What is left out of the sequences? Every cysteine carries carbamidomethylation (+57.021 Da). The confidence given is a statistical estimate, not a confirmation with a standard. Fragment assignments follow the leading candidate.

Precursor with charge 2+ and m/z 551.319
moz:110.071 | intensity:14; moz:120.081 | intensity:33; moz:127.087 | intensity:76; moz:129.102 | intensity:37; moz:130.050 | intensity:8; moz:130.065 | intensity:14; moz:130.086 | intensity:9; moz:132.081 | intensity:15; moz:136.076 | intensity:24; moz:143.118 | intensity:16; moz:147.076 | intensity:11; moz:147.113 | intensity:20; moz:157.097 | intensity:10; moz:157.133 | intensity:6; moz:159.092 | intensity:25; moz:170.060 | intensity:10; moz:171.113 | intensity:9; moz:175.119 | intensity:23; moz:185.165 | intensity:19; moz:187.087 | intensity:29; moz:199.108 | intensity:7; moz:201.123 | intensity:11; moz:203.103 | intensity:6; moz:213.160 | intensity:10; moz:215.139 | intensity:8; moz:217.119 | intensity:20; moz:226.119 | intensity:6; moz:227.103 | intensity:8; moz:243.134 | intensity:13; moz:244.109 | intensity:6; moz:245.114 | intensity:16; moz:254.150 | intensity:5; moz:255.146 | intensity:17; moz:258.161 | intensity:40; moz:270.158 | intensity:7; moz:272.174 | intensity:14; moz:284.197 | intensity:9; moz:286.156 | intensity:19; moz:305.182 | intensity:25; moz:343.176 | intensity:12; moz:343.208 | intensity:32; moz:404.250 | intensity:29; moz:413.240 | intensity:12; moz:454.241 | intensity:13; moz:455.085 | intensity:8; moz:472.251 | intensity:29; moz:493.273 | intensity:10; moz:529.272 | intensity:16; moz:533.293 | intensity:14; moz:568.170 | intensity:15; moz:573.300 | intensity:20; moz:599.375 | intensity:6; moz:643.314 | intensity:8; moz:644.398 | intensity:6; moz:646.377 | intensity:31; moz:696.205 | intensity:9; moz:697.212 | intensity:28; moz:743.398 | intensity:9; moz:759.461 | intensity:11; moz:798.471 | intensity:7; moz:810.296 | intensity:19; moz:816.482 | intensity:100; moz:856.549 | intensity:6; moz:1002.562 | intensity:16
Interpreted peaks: 816.482 (y8) | 258.161 (a2) | 129.102 (y1-H2O) | 646.377 (y6) | 404.250 (y4) | 159.092 (W immonium) | 305.182 (y3) | 147.113 (y1) | 286.156 (b2) | 1002.562 (y9) | 533.293 (y5) | 413.240 (int. GILE) | 343.176 (b3) | 759.461 (y7) | 493.273 (y9-NH3++) | 130.086 (y1-NH3) | 284.197 (int. GIL) | 798.471 (y8-H2O)
Suggested sequence: VWGILEVGTK
Estimated probability: 0.99
PTMs: none
Monoisotopic mass: 1100.6230 Da
Share of listed intensity explained: 38%
Bonds covered: 8 of 9
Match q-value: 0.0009
Precursor neutral mass: 1100.623 Da

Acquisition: Proteolysis: trypsin. The spectra come from Orbitrap Exploris 480, and fragmentation was by HCD.